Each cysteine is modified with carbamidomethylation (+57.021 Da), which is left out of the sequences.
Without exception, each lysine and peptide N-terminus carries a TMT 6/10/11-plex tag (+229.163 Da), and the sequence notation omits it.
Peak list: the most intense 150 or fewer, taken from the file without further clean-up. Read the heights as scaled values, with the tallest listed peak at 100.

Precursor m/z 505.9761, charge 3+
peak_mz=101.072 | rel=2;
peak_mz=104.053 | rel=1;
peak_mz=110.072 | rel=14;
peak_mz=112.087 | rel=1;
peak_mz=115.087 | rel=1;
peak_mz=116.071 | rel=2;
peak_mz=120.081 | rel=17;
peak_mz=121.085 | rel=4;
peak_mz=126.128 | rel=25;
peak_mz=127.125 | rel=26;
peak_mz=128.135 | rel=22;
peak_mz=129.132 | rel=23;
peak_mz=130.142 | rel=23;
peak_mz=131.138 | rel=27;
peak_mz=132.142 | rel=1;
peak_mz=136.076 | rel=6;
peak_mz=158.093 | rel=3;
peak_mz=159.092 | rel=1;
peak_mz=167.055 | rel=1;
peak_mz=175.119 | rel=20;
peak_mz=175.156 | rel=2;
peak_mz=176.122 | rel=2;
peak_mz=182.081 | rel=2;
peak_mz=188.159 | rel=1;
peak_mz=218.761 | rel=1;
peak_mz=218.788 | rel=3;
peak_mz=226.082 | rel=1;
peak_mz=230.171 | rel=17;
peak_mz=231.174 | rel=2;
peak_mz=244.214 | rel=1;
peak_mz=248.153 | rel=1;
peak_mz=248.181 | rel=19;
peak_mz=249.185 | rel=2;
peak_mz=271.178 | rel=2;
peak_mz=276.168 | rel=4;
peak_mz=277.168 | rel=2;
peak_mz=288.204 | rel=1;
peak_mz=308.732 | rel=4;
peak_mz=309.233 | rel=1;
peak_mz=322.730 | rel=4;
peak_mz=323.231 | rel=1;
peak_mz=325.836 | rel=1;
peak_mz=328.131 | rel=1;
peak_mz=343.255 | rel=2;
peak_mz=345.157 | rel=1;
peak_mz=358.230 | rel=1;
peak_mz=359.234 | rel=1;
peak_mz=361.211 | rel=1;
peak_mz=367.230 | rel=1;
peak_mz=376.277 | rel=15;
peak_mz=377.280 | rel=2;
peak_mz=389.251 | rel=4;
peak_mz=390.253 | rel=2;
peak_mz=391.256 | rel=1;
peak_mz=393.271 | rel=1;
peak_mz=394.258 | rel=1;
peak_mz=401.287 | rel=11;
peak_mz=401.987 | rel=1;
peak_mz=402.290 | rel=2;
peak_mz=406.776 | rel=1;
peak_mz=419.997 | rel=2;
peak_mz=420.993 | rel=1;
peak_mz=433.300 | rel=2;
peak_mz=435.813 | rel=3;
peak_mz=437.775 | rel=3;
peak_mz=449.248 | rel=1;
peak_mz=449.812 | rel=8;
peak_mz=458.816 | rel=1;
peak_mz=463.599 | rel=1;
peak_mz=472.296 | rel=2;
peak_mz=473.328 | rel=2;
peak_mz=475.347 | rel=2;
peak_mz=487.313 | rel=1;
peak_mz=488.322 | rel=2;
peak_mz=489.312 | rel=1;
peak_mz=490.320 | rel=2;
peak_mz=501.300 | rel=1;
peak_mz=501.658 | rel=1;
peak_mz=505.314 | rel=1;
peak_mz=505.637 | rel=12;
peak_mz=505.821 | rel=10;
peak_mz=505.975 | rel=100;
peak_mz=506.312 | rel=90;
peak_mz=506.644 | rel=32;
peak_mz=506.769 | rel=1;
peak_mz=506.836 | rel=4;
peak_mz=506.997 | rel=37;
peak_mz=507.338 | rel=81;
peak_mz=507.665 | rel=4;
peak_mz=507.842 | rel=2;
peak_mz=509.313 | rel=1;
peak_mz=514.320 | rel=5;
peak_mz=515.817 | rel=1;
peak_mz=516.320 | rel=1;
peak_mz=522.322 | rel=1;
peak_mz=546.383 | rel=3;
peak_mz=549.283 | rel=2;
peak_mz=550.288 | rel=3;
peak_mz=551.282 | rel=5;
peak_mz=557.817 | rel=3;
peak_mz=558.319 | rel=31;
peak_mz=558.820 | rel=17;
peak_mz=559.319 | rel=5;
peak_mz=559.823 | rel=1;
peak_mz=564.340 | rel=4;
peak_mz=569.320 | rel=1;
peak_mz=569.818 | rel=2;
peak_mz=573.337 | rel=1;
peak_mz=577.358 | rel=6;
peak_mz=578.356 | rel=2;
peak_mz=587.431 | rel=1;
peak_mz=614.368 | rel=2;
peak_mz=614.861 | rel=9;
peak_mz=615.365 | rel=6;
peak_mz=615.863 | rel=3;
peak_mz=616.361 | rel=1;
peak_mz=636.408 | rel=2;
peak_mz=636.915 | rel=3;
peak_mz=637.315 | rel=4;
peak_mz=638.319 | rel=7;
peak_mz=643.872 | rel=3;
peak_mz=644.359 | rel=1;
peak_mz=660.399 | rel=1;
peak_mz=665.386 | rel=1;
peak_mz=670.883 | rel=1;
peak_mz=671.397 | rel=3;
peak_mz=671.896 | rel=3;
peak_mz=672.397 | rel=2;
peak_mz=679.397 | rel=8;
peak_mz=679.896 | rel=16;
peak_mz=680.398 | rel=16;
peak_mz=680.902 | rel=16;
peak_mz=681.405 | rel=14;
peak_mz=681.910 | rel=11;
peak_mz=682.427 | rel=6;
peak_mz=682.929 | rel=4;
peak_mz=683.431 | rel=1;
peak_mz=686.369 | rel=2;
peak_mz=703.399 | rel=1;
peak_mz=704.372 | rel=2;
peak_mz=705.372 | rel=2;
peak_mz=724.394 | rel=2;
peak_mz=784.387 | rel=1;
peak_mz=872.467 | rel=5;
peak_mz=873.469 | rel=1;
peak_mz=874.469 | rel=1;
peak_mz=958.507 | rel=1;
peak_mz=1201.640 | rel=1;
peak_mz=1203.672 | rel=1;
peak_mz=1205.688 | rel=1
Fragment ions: 175.119 = y1, 288.204 = y2, 401.287 = y3, 573.337 = y5, 704.372 = y6, 872.467 = y8, 322.730 = b2²⁺, 406.776 = b4²⁺, 472.296 = b5²⁺, 558.319 = b7²⁺, 614.861 = b8²⁺, 671.397 = b9²⁺, 158.093 = y1-NH3, 271.178 = y2-NH3, 686.369 = y6-H2O, 505.975 = parent³⁺, 104.053 = imm(M), 112.087 = imm(R-NH3), 230.171 = tag ion, 126.128 = tag reporter, 127.125 = tag reporter, 128.135 = tag reporter, 129.132 = tag reporter, 130.142 = tag reporter, 131.138 = tag reporter, 132.142 = tag reporter M+1, 176.122 = y1 M+1, 231.174 = tag ion M+1, 323.231 = b2²⁺ M+1, 402.290 = y3 M+1, 506.312 = parent³⁺ M+1, 506.644 = parent³⁺ M+2, 558.820 = b7²⁺ M+1, 559.319 = b7²⁺ M+2, 559.823 = b7²⁺ M+3, 615.365 = b8²⁺ M+1, 615.863 = b8²⁺ M+2, 616.361 = b8²⁺ M+3, 671.896 = b9²⁺ M+1, 672.397 = b9²⁺ M+2, 705.372 = y6 M+1, 873.469 = y8 M+1, 874.469 = y8 M+2
Putative peptide: GKPAMGDIIR [99%]
Modifications: only the fixed ones; Calculated monoisotopic mass: 1514.9009 Da; Precursor mass error: +3.7 ppm; Intensity explained: 52%; Cleavages seen: 6 of 9; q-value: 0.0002; Protein match: Nuclear FMR1 interacting protein 2 (Nufip2, D3ZC82); Species: Rattus norvegicus

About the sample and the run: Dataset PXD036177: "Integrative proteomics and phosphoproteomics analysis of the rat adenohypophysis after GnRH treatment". This sample is of Rattus norvegicus origin. Experimental condition: material: adenohypophysis; multiplexed conditions: negative control and GnRH (gonadorelin) treated. The protease here was trypsin. Mass spectrometer Q Exactive HF, fragmentation HCD.